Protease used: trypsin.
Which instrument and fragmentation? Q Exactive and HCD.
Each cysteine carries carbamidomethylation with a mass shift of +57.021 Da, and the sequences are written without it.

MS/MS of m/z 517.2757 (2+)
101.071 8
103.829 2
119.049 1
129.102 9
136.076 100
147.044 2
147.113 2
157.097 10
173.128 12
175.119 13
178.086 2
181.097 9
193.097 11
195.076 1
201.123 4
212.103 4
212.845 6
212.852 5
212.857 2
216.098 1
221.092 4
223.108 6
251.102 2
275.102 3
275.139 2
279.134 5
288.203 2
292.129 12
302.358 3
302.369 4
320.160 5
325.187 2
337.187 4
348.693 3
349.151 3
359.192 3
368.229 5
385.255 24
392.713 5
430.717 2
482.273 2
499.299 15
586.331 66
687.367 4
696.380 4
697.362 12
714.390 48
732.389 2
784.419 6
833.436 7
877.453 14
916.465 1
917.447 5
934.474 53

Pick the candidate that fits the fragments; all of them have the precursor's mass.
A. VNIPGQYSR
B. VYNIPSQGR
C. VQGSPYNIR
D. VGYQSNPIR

Option D, VGYQSNPIR. Matched ions (b and y): 2 for A, 2 for B, 3 for C and 10 for D.

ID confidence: near certain
Ion assignments: 175.119 (y1); 288.203 (y2); 385.255 (y3); 499.299 (y4); 586.331 (y5); 714.390 (y6); 877.453 (y7); 934.474 (y8); 157.097 (b2); 320.160 (b3); 368.229 (y3-17); 482.273 (y4-17); 696.380 (y6-18); 697.362 (y6-17); 348.693 (y6-18(2+)); 430.717 (y7-17(2+)); 916.465 (y8-18); 917.447 (y8-17); 129.102 (a2); 193.097 (internal GY-28); 212.103 (internal NP); 216.098 (internal QS); 221.092 (internal GY); 292.129 (internal YQ); 325.187 (internal NPI); 349.151 (internal GYQ); 101.071 (imm. Q); 136.076 (imm. Y)